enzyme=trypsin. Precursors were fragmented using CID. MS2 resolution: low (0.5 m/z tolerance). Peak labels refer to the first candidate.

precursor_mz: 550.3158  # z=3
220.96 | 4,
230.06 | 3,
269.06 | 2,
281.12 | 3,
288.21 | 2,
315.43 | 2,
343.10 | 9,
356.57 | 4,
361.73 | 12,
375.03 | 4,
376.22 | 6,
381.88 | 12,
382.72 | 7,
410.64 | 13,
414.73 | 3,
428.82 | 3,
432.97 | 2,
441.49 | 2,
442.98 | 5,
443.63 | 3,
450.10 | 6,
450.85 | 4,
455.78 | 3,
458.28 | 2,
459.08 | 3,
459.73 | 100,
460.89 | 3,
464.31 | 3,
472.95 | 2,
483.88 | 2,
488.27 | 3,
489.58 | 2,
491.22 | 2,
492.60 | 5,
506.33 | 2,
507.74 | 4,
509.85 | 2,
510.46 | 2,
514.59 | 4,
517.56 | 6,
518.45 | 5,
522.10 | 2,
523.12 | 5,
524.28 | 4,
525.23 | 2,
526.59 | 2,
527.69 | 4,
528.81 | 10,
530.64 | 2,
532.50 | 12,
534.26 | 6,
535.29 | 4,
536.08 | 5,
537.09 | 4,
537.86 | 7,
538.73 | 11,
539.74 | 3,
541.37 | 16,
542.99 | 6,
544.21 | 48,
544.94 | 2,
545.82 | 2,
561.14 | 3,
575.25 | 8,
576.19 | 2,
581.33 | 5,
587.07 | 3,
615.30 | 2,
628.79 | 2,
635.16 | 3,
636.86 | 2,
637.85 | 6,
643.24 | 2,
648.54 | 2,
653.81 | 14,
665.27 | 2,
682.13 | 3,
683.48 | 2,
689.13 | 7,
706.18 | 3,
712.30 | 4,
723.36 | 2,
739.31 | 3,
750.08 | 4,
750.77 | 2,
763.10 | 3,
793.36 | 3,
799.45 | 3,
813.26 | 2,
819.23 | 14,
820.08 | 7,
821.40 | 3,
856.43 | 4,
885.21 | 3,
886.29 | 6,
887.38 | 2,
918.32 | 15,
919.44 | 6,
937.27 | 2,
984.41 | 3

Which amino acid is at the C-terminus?
Arginine, R.

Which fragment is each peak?
- y4, 488.27
- y5, 575.25
- y6, 712.30
- y7, 799.45
- y8, 856.43
- y10, 984.41
- y13²⁺, 653.81
- b1, 343.10
- b4, 665.27
- b5²⁺, 361.73
- b6, 793.36
- b9-H2O²⁺, 528.81
- prec-H2O³⁺, 544.21
- y5 iso1, 576.19

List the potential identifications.
(tmt)-LPPQGAGSHSLTVR
Estimated probability: 99%

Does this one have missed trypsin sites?
Missed cleavages: none.

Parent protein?
Tyrosine-protein phosphatase non-receptor type 5 (Ptpn5, P54830, Mus musculus), residues 48 to 61.